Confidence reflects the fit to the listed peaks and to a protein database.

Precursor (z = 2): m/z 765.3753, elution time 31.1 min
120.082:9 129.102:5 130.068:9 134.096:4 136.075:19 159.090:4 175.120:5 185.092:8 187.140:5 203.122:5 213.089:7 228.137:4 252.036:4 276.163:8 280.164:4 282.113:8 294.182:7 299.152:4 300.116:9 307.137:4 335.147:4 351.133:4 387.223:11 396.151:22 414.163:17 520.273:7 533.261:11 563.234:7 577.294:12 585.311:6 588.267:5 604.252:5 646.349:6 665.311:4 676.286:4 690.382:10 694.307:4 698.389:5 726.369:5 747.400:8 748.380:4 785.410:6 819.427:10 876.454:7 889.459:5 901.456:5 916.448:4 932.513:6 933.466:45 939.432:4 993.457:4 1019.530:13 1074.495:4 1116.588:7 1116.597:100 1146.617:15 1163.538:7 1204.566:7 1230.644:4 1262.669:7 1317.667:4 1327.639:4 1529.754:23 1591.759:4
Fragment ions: {"y2": 294.182, "y4": 520.273, "y5": 577.294, "y6": 690.382, "y7": 819.427, "y8": 932.513, "y9": 1019.530, "y10": 1116.597, "y11": 1230.644, "y12": 1317.667, "b2": 213.089, "b3": 300.116, "b4": 414.163, "y1-H2O": 129.102, "b3-H2O": 282.113, "b4-H2O": 396.151, "b7-NH3": 694.307, "b10-NH3": 993.457, "a2": 185.092, "prec": 1529.754, "imm F": 120.082}
Match: DPSNPSIELGPEFK, confident
PTMs: none
Molecular formula: C68H104N16O24
Calculated mass: 1528.7409 Da
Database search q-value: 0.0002
Source protein: UTP--glucose-1-phosphate uridylyltransferase (E5676_scaffold451G001650, A0A5D3BPF1)
Observed mass: 1528.736 Da
Order taken from the database: D1-P2, P11-E12, F13-K14

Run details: The sample analysed here came from Cucumis melo var. momordica. Protease used: trypsin. Acquisition instrument: TripleTOF 5600.